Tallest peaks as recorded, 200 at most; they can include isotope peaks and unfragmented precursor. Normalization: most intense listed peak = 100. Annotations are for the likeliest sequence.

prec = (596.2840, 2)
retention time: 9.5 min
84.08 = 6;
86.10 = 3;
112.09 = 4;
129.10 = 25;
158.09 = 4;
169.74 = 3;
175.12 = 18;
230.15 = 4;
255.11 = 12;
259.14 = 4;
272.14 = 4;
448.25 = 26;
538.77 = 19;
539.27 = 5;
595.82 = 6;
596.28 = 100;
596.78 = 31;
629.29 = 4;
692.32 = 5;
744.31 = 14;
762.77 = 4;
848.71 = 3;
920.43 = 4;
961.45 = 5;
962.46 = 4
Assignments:
175.12 y1 +R
448.25 y4 +TAT
692.32 y6 +ED
920.43 y8 +ID
538.77 y9 2+ +R
272.14 b2 +DR
629.29 b5 +IDE
744.31 b6 +D
158.09 y1-NH3
259.14 y2-NH3
255.11 b2-NH3
596.28 parent 2+
86.10 Imm-L/I
112.09 Imm-R-NH3
596.78 parent 2+ isotope
Match: DRIDEDTATR
Estimated probability: 0.99
Chemical formula: C46H78N16O21
Calculated mass: 1190.5527 Da
Mass error: +0.6 ppm
From protein: Non-ribosomal peptide synthase (MXAN_4596, Q1D3K9)
Protein's organism: Myxococcus xanthus
Measured neutral mass: 1190.553 Da

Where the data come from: The sample was taken from Myxococcus xanthus DK 1622. Sample conditions: strain: DK1622 derivative. Digestion enzyme: trypsin. The measurements were made on Q Exactive.